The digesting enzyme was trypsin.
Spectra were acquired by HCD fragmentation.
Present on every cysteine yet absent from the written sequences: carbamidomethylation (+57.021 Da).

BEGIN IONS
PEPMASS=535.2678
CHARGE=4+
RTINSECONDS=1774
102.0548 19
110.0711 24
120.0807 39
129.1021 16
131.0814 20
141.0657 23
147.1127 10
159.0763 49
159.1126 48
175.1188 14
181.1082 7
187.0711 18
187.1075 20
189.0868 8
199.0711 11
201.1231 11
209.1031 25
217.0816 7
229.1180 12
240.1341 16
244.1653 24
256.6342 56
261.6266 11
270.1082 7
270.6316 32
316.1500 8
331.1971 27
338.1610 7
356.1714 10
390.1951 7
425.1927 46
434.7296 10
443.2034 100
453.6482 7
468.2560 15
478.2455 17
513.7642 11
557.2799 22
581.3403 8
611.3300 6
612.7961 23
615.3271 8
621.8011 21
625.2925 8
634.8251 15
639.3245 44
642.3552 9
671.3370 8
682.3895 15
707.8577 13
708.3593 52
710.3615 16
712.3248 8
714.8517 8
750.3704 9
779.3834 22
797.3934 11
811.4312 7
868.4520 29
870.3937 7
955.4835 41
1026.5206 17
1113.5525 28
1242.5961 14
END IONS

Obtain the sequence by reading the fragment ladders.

Neutral mass 2137.042 Da (precursor m/z 535.2678, 4+).

Here is the y series, read from the C-terminus and starting from water plus a proton (19.018):
y1 147.1127: +128.0949 = K
y2 244.1653: +97.0526 = P
y3 331.1971: +87.0318 = S
y4 468.2560: +137.0589 = H
y5 581.3403: +113.0843 = L/I
y6 682.3895: +101.0492 = T
y7 811.4312: +129.0417 = E
y8 868.4520: +57.0208 = G
y9 955.4835: +87.0315 = S
y10 1026.5206: +71.0371 = A
y11 1113.5525: +87.0319 = S
y12 1242.5961: +129.0436 = E
The whole peptide (MH+) lies 895.45 above the last y ion, matching a gap of unknown composition

b ions: N-terminus first, starting mass one proton (1.007):
b2 209.1031: +208.0958 = a gap that fits A + H (order open)
b3 356.1714: +147.0683 = F
b4 443.2034: +87.0320 = S
b6 639.3245: +196.1211 = a gap that fits P + V (order open)
b7 710.3615: +71.0370 = A
b8 797.3934: +87.0319 = S

Between the cleavages of b 797.3934 and y 1242.5961, by the precursor mass: 99.07 = V

That gives (208.0958 Da)FS(196.1211 Da)ASVESASGETLHSPK; these steps do not settle the rest. L stands for leucine or isoleucine, which have the same mass.

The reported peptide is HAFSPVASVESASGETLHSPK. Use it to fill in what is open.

HA accounts for the 208.0958 gap (calc. 208.096).
PV accounts for the 196.1211 gap (calc. 196.121).
Its calculated mass is 2137.044 Da, and the precursor gives 2137.042.

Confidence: 99%
Interpreted peaks: 102.0548 -> immonium E; 110.0711 -> immonium H; 120.0807 -> immonium F; 129.1021 -> y1-H2O; 131.0814 -> int. AS-CO; 141.0657 -> int. AS-H2O; 147.1127 -> y1; 159.0763 -> int. AS; 159.1126 -> int. SV-CO; 181.1082 -> a2; 187.0711 -> int. GE; 187.1075 -> int. SV; 189.0868 -> int. ES-CO; 199.0711 -> int. ES-H2O; 201.1231 -> int. VE-CO; 209.1031 -> b2; 217.0816 -> int. ES; 229.1180 -> int. VE; 244.1653 -> y2; 261.6266 -> b5-H2O^2; 270.6316 -> b5^2; 316.1500 -> int. SVE; 331.1971 -> y3; 338.1610 -> b3-H2O; 356.1714 -> b3; 390.1951 -> b8-H2O^2; 425.1927 -> b4-H2O; 434.7296 -> y8^2; 443.2034 -> b4; 468.2560 -> y4; 478.2455 -> y9^2; 513.7642 -> y10^2; 557.2799 -> y11^2; 581.3403 -> y5; 611.3300 -> a6; 612.7961 -> y12-H2O^2; 621.8011 -> y12^2; 639.3245 -> b6; 671.3370 -> y13^2; 682.3895 -> y6; 710.3615 -> b7; 714.8517 -> y14^2; 750.3704 -> y15^2; 779.3834 -> b8-H2O; 797.3934 -> b8; 811.4312 -> y7; 868.4520 -> y8; 955.4835 -> y9; 1026.5206 -> y10; 1113.5525 -> y11; 1242.5961 -> y12